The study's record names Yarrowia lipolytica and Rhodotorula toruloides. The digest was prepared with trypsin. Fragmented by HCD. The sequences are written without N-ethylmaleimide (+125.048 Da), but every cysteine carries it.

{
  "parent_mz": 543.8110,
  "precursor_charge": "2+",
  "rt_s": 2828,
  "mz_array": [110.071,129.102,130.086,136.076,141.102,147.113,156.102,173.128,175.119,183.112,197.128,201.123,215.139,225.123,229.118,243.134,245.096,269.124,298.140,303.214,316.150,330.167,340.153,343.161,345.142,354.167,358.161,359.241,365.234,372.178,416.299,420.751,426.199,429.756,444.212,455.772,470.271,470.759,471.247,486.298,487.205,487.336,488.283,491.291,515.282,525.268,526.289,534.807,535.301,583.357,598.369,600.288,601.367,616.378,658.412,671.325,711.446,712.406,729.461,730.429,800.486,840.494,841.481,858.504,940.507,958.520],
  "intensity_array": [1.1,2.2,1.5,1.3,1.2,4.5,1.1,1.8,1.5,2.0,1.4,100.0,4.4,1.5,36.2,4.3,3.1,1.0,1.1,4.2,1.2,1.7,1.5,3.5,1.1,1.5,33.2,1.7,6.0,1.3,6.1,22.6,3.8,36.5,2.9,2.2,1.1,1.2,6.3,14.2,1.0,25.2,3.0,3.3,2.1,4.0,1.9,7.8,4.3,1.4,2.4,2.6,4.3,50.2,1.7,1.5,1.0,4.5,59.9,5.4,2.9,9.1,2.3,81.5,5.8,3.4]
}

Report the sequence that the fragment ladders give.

Precursor (2+) at m/z 543.8110: neutral mass 1085.607 Da.

y-ion series, C-terminus onward, starting at 19.018 (water plus a proton):
y1 147.113: +128.095 = K
y2 303.214: +156.101 = R
y3 416.299: +113.085 = L/I
y4 487.336: +71.037 = A
y5 616.378: +129.042 = E
y6 729.461: +113.083 = L/I
y7 858.504: +129.043 = E
From the end of the y ladder to the whole peptide (MH+): 228.11 = a gap consistent with D + L/I, or E + V, or M + P

b ladder, read from the N-terminal end, beginning with a proton (1.007):
b2 229.118: +228.111 = a gap consistent with D + L/I, or E + V, or M + P
b3 358.161: +129.043 = E
b4 471.247: +113.086 = L/I
b5 600.288: +129.041 = E
b6 671.325: +71.037 = A
b8 940.507: +269.182 = a gap consistent with L/I + R
The gap from the last b ion to the whole peptide (MH+, less water) is 128.10, which corresponds to K

Together the steps give {228.111}ELEALRK, with each open stretch written as its mass. L stands for leucine or isoleucine, which have the same mass.

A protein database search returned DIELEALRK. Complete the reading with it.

DI accounts for the 228.111 gap (calc. 228.111).
Its calculated mass is 1085.608 Da, and the precursor gives 1085.607.

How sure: very high, 99%
Annotation: y1+ = 147.113, y2+ = 303.214, y3+ = 416.299, y4+ = 487.336, y5+ = 616.378, y6+ = 729.461, y6++ = 365.234, y7+ = 858.504, y7++ = 429.756, y8++ = 486.298, b2+ = 229.118, b3+ = 358.161, b4+ = 471.247, b5+ = 600.288, b6+ = 671.325, b8+ = 940.507, b8++ = 470.759, y1-H2O+ = 129.102, y1-NH3+ = 130.086, y5-H2O+ = 598.369, y6-H2O+ = 711.446, y7-H2O+ = 840.494, y7-NH3+ = 841.481, y7-H2O++ = 420.751, b3-H2O+ = 340.153, a2+ = 201.123, a3+ = 330.167, precursor-H2O++ = 534.807, precursor-NH3++ = 535.301, internal IE-CO = 215.139, internal IE-H2O = 225.123, internal IE = 243.134, internal ELE-H2O = 354.167, internal ELE = 372.178, internal EALR = 470.271